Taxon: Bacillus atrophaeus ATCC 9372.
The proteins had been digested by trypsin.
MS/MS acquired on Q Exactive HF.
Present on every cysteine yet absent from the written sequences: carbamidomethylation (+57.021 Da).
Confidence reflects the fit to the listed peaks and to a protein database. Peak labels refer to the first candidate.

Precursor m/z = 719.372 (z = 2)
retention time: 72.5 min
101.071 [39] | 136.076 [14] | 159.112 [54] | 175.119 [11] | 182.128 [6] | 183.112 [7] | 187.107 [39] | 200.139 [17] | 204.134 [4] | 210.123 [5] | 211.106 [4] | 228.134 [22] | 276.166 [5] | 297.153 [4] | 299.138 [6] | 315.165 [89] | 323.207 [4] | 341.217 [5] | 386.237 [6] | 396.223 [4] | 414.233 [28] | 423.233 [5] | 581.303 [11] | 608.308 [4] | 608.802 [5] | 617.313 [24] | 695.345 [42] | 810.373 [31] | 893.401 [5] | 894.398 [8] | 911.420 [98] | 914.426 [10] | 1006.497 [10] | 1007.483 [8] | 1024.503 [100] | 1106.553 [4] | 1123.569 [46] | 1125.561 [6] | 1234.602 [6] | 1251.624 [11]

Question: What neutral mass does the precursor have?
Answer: Taking the proton mass 1.00728 off the m/z and then multiplying by 2 gives 1436.729 Da.

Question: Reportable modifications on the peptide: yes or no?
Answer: No, none.

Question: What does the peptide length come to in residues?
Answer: 13 residues.

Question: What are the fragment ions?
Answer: y(1) = 175.12; y(2) = 276.17; y(3) = 423.23; y(5) = 581.30; y(6) = 695.35; y(7) = 810.37; y(8) = 911.42; y(9) = 1024.50; y(10) = 1123.57; y(11) = 1251.62; b(2) = 187.11; b(3) = 315.17; b(4) = 414.23; y(8)-H2O = 893.40; y(8)-NH3 = 894.40; y(9)-H2O = 1006.50; y(9)-NH3 = 1007.48; y(10)-NH3 = 1106.55; y(11)-NH3 = 1234.60; y(11)-H2O^2+ = 617.31; b(3)-H2O = 297.15; b(4)-H2O = 396.22; a(2) = 159.11; a(4) = 386.24; internal-VQ-CO = 200.14; internal-VQ = 228.13; internal-QVL = 341.22; Q immonium = 101.07

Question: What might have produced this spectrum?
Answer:
1. SVQVLTDNGTFTR	confident, 99%

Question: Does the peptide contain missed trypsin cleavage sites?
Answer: Zero missed sites.

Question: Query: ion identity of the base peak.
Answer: m/z 1024.503 is labelled y(9), which refers to the last 9 residues (LTDNGTFTR), charge 1+.

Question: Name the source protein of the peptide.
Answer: Spore cortex protein (BATR1942_11680, A0ABM5LZT9), residues 183 to 195.

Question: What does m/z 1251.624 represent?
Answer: Assignment for m/z 1251.624: y(11), i.e. the last 11 residues (QVLTDNGTFTR), charge 1+.